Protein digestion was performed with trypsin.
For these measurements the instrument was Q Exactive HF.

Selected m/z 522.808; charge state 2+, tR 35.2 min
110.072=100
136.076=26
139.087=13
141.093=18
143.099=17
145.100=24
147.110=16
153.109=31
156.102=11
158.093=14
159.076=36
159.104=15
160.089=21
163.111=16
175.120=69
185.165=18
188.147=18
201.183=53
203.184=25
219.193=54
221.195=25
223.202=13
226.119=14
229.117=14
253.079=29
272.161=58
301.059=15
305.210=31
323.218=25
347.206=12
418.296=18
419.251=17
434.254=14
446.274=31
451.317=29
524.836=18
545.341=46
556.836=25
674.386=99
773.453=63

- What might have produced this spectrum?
  TGLVEVVTAR [very strong, 99%]

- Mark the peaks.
  m/z 158.093: y1-NH3
m/z 159.076: b2
m/z 175.120: y1
m/z 272.161: b3
m/z 347.206: y3
m/z 446.274: y4
m/z 545.341: y5
m/z 674.386: y6
m/z 773.453: y7